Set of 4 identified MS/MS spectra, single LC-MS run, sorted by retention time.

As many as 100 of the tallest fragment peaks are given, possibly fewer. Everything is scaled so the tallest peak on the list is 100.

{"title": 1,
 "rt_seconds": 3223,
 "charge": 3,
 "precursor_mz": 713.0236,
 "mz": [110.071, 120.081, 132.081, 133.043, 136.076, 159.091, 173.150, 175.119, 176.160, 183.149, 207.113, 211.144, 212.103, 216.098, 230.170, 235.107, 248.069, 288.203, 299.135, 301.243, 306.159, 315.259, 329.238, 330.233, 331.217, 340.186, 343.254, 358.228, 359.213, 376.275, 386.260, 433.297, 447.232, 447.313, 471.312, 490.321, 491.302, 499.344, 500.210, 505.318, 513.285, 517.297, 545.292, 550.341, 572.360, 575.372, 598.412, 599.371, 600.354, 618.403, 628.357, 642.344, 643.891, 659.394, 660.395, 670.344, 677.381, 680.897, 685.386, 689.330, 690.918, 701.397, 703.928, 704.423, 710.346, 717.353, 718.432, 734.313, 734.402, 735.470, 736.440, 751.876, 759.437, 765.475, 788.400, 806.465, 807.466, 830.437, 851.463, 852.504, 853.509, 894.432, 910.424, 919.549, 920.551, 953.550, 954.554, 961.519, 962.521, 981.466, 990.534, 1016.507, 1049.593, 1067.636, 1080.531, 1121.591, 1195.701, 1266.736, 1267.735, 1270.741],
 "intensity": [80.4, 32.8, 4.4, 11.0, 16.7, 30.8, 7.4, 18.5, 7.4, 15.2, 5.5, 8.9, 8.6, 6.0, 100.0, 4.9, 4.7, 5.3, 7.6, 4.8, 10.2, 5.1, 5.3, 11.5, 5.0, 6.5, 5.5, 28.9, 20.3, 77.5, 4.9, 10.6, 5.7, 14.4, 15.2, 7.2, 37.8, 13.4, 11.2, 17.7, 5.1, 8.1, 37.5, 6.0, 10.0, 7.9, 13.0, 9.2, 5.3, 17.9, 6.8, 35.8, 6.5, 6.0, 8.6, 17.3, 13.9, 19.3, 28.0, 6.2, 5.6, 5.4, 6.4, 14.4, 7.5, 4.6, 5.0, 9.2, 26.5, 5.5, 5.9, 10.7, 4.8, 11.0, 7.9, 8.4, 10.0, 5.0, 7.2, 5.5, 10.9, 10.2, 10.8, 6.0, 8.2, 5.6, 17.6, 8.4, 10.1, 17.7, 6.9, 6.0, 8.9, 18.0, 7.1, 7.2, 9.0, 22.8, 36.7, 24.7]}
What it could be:
1) FSPNSSNPIIVSC(+57.02)GWDK(+229.16) [very high]
Peak annotations:
ion	m/z
tag ion	230.170
y1	376.275
y2	491.302
F immonium	120.081
W immonium	159.091
y4	734.402
y6	981.466
y3	677.381
C(cam) immonium	133.043
y5	894.432
b7	734.313
y7	1080.531
a2	207.113
b2	235.107

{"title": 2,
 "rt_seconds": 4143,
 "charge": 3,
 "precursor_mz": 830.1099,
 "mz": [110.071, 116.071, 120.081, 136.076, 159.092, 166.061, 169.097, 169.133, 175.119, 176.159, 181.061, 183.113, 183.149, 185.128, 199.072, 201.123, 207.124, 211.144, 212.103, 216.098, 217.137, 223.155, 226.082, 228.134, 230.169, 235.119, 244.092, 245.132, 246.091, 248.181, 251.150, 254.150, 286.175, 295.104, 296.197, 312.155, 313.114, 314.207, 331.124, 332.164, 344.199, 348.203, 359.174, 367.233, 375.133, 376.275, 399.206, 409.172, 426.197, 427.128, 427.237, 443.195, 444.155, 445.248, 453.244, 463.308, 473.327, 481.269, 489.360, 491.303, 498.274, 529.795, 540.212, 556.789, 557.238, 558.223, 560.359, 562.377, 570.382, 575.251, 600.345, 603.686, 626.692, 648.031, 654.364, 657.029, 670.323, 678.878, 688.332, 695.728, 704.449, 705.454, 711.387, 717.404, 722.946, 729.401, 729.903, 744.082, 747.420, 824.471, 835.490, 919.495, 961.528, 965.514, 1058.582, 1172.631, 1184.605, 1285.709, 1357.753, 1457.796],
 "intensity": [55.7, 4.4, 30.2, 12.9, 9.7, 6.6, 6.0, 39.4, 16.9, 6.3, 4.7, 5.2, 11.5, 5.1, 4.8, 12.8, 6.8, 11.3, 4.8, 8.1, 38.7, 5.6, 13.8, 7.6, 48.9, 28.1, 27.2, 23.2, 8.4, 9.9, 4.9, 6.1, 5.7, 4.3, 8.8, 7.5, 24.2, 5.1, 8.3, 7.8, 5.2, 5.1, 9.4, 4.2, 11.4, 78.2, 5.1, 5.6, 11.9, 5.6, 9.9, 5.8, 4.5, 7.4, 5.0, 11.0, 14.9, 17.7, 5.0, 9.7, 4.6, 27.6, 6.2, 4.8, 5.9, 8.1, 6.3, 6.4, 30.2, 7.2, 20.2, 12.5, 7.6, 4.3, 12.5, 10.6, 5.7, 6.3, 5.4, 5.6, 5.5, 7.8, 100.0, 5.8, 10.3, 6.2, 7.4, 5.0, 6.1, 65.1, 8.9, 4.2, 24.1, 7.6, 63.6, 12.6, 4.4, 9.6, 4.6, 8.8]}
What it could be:
1) LMNESLMLVTALNPHIGYDK(+229.16) [very high]
Peak annotations:
ion	m/z
y4	711.387
y1	376.275
y5	824.471
y7	1058.582
H immonium	110.071
tag ion	230.169
a2	217.137
int. PH	235.119
y7(2+)	529.795
int. NE	244.092
int. NES-H2O	313.114
y6	961.528
b2	245.132
y6(2+)	481.269
int. NE-H2O	226.082
Y immonium	136.076
int. SL	201.123
y8	1172.631
y3	654.364
int. MNE	375.133
y2	491.303
y9	1285.709
b3	359.174
int. LVT-H2O	296.197
y11	1457.796
int. MN	246.091
int. NES	331.124
int. NE-CO	216.098
b5-NH3	558.223
int. SLM	332.164
int. LN	228.134
y11(2+) M+1	729.903
int. SLML	445.248
b5	575.251
int. PH-CO	207.124
y10(2+)	678.878
y11(2+)	729.401
b5-H2O	557.238
int. TAL	286.175
b6-H2O	670.323
int. HI-CO	223.155
b6	688.332
int. SL-H2O	183.113
int. MLV	344.199
int. AL	185.128
int. PHI	348.203
int. LVT	314.207
int. HI	251.150
int. NP	212.103

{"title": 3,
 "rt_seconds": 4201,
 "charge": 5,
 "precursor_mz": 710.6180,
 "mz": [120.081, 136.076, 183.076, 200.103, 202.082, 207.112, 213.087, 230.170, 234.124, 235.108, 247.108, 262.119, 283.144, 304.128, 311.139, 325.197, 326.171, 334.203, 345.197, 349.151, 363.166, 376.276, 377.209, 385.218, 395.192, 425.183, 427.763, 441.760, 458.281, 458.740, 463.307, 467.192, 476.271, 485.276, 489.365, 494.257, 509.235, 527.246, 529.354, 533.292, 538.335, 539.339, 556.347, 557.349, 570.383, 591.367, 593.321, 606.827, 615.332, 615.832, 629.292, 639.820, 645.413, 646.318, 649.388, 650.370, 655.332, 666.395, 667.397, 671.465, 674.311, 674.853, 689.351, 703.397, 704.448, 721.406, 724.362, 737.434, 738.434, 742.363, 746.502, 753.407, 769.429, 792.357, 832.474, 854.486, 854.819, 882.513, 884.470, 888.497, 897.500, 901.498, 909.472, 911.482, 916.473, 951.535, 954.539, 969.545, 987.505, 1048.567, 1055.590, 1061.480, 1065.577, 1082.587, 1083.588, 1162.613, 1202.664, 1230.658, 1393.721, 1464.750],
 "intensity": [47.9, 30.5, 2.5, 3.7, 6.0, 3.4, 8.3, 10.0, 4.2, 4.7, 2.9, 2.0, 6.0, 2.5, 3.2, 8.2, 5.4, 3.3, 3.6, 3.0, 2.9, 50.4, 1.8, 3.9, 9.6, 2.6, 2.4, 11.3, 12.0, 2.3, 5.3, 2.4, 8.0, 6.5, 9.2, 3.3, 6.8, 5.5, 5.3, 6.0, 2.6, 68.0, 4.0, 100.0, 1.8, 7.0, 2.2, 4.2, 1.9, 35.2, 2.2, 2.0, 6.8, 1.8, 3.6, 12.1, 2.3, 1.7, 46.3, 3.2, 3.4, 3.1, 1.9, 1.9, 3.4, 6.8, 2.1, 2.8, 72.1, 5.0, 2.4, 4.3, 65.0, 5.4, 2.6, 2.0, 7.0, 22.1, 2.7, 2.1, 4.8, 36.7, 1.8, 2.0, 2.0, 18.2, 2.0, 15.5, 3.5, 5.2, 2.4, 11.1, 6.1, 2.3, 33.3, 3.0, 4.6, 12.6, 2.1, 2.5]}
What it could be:
1) (+229.16)-DLVPDLSNFYAQYK(+229.16)SIEPYLK(+229.16)K(+229.16) via the M+1 peak [high]
Peak annotations:
ion	m/z
b3	557.349
b3-H2O	539.339
b5	769.429
y1	376.276
F immonium	120.081
b8	1083.588
Y immonium	136.076
b6	882.513
b7-H2O	951.535
b7	969.545
b9	1230.658
b2	458.281
tag ion	230.170
int. PD	213.087
b8-H2O	1065.577
int. FY-CO	283.144
int. SN	202.082
int. PDLSN	527.246
int. PDL	326.171
a3	529.354
b14-NH3(2+)	1048.567
int. YA	235.108
a9	1202.664
int. NF-CO	234.124
int. AQ	200.103
int. QYK(+229.16)	649.388
b1	345.197
int. PDLSNF	674.311
int. YA-CO	207.112
int. FY	311.139
int. SNF	349.151
int. YAQ	363.166
int. NFY	425.183
b11	1464.750
a8	1055.590
b10	1393.721
int. NF	262.119

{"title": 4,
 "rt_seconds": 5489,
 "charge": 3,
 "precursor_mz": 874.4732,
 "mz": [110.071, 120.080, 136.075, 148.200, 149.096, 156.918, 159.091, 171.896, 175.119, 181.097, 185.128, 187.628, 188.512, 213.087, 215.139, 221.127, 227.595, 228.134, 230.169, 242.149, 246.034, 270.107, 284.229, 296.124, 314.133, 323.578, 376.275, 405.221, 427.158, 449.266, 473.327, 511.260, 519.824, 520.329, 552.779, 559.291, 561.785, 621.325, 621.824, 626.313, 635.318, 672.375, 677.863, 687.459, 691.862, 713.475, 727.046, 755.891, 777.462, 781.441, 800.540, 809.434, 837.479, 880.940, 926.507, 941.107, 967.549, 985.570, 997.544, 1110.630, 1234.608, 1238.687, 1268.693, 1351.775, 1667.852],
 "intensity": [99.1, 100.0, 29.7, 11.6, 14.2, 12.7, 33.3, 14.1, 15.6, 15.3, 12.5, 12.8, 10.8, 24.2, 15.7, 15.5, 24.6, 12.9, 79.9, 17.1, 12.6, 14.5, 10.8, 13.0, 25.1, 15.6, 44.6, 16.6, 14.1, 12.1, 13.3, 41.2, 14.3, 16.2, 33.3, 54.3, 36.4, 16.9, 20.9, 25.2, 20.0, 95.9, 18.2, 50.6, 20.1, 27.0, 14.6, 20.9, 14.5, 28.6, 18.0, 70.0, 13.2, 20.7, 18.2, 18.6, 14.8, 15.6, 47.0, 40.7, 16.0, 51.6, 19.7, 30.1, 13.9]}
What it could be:
1) (+229.16)-EEALHPDTFIQLALQLAYYR via the M+1 peak [very high]
Peak annotations:
ion	m/z
F immonium	120.080
H immonium	110.071
b4	672.375
tag ion	230.169
b5	809.434
b3	559.291
y10	1238.687
y8	997.544
b7(2+)	511.260
y9	1110.630
b8(2+)	561.785
b8-H2O(2+)	552.779
y11	1351.775
Y immonium	136.075
a5	781.441
b9-H2O(2+)	626.313
int. PDT	314.133
int. PD	213.087
b11(2+)	755.891
b10(2+)	691.862
b9(2+)	635.318
y7	926.507
int. IQ	242.149
b5(2+)	405.221
y1	175.119
int. PDT-H2O	296.124
int. AL	185.128

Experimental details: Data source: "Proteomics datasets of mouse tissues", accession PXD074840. Organism of origin: Mus musculus. Experimental condition: strain: C57BL/6N; sex: male and female mixed in TMT set. Proteolytic enzyme: trypsin. The spectra come from Orbitrap Exploris 240, and fragmentation was by HCD.